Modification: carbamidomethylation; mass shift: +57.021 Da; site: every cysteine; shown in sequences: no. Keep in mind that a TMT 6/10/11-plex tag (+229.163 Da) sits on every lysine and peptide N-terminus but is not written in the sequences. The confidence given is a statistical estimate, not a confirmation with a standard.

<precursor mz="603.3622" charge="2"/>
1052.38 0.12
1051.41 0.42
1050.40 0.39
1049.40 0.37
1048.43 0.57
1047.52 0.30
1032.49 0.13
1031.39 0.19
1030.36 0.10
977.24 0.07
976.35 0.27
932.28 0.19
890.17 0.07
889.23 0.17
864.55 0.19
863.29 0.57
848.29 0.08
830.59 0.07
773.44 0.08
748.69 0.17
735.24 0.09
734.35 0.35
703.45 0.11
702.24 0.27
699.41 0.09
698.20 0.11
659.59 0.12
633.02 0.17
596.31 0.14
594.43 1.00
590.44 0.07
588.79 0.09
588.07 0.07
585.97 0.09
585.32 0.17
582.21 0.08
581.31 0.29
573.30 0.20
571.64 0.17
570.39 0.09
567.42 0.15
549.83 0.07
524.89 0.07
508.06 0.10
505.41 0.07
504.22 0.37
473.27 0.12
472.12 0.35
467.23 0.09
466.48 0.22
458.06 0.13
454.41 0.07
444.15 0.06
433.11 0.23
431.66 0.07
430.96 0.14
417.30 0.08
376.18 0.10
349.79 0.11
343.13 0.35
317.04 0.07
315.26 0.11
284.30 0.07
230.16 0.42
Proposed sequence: IETEAGK
Certainty: firm, 98%
Runners-up: none
Formula: C47[13C]8H94N10[15N]2O17
Theoretical neutral mass: 1204.7069 Da
Precursor mass error: +2.4 ppm
Bond coverage: 6 of 6
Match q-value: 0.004
Neutral mass: 1204.710 Da
Peaks accounted for:
1052.38 0.12 <?>
1051.41 0.42 <?>
1050.40 0.39 <?>
1049.40 0.37 <?>
1048.43 0.57 <?>
1047.52 0.30 <?>
1032.49 0.13 <?>
1031.39 0.19 <?>
1030.36 0.10 <?>
977.24 0.07 <?>
976.35 0.27 <?>
932.28 0.19 <?>
890.17 0.07 <?>
889.23 0.17 <?>
864.55 0.19 <?>
863.29 0.57 <y6>
848.29 0.08 <?>
830.59 0.07 <?>
773.44 0.08 <b5>
748.69 0.17 <?>
735.24 0.09 <y5 13C>
734.35 0.35 <y5>
703.45 0.11 <?>
702.24 0.27 <b4>
699.41 0.09 <?>
698.20 0.11 <?>
659.59 0.12 <?>
633.02 0.17 <y4>
596.31 0.14 <?>
594.43 1.00 <prec-18(2+)>
590.44 0.07 <?>
588.79 0.09 <?>
588.07 0.07 <?>
585.97 0.09 <?>
585.32 0.17 <?>
582.21 0.08 <?>
581.31 0.29 <?>
573.30 0.20 <b3>
571.64 0.17 <?>
570.39 0.09 <?>
567.42 0.15 <?>
549.83 0.07 <?>
524.89 0.07 <?>
508.06 0.10 <?>
505.41 0.07 <y3 13C>
504.22 0.37 <y3>
473.27 0.12 <b2 13C>
472.12 0.35 <b2>
467.23 0.09 <?>
466.48 0.22 <?>
458.06 0.13 <?>
454.41 0.07 <?>
444.15 0.06 <a2>
433.11 0.23 <y2>
431.66 0.07 <?>
430.96 0.14 <?>
417.30 0.08 <?>
376.18 0.10 <y1>
349.79 0.11 <?>
343.13 0.35 <b1>
317.04 0.07 <y4(2+)>
315.26 0.11 <a1>
284.30 0.07 <?>
230.16 0.42 <?>

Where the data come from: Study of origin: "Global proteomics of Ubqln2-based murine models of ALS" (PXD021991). The study covers Homo sapiens and Mus musculus. Sample details: material: hippocampus; tmt channels: Ubqln2 knockout and wild type littermates mixed; method: TMT10-plex SPS-MS3, Orbitrap Fusion; fraction: 12. Enzymatic digestion was performed using trypsin. Fragmentation | CID. Fragment m/z values are accurate only to about 0.5.